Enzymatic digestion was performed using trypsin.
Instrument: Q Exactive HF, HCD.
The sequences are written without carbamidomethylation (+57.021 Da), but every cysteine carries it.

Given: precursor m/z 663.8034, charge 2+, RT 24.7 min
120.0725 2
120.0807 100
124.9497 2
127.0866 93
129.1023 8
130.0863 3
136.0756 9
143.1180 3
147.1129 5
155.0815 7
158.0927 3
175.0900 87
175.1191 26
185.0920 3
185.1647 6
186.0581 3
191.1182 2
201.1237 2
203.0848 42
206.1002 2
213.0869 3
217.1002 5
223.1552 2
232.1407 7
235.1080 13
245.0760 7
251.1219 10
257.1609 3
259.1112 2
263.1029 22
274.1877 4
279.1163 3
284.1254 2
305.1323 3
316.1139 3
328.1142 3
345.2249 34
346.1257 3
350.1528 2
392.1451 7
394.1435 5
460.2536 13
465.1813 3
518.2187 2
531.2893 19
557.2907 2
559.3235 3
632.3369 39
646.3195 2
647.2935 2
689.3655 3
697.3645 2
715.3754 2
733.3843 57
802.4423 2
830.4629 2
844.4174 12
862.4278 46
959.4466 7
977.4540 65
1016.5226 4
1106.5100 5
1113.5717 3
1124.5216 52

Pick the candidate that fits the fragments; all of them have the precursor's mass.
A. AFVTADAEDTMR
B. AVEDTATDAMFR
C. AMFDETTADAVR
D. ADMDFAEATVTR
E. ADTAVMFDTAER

Answer: C
How many b and y ions does each candidate match? 1 for A, 1 for B, 13 for C, 1 for D and 1 for E.

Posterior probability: 99%
Marked peaks: [(175.1191, "y(1)"), (274.1877, "y(2)"), (345.2249, "y(3)"), (460.2536, "y(4)"), (531.2893, "y(5)"), (632.3369, "y(6)"), (733.3843, "y(7)"), (862.4278, "y(8)"), (977.4540, "y(9)"), (1124.5216, "y(10)"), (203.0848, "b(2)"), (350.1528, "b(3)"), (465.1813, "b(4)"), (158.0927, "y(1)-NH3"), (257.1609, "y(2)-NH3"), (715.3754, "y(7)-H2O"), (844.4174, "y(8)-H2O"), (959.4466, "y(9)-H2O"), (1106.5100, "y(10)-H2O"), (175.0900, "a(2)"), (235.1080, "internal FD-CO"), (245.0760, "internal DE"), (251.1219, "internal MF-CO"), (263.1029, "internal FD"), (279.1163, "internal MF"), (328.1142, "internal DET-H2O"), (346.1257, "internal DET"), (392.1451, "internal FDE"), (394.1435, "internal MFD"), (120.0807, "imm(F)")]